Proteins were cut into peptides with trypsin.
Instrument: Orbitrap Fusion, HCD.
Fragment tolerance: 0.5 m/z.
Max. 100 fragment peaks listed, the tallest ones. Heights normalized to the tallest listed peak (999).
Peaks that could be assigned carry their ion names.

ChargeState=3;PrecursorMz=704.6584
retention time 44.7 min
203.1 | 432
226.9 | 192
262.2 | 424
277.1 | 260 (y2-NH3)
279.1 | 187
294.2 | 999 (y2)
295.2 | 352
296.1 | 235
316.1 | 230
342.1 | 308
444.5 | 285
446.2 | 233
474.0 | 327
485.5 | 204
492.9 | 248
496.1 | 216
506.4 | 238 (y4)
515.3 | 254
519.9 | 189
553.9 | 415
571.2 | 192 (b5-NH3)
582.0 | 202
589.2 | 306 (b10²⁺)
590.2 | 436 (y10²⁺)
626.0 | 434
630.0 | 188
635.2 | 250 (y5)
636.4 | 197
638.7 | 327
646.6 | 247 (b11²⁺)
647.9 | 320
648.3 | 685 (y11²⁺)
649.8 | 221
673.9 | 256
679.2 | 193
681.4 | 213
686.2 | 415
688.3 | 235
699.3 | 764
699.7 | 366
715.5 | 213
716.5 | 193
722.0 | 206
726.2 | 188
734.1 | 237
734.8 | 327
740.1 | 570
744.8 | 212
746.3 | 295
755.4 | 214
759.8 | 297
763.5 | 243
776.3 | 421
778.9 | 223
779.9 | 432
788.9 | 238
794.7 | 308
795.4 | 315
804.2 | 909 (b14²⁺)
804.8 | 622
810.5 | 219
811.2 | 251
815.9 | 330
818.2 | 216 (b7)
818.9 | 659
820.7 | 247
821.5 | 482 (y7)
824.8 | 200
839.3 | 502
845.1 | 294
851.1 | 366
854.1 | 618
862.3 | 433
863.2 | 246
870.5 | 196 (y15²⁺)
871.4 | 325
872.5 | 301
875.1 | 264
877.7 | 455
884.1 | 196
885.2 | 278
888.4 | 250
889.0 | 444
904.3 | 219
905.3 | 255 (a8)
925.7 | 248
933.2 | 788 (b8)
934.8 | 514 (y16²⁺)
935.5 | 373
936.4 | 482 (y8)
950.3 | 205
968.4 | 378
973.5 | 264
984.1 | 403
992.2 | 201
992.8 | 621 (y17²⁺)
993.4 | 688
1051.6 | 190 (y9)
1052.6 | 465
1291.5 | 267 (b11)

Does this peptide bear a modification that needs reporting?
No modifications to list.

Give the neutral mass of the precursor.
The m/z less the proton mass (1.00728), all multiplied by 3, is 2110.953 Da.

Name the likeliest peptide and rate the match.
  KDESQDDDKDDSVEVIFK (prob. 99%)

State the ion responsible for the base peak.
Peak at m/z 294.2, assigned y2: the last 2 residues (FK), charge 1+.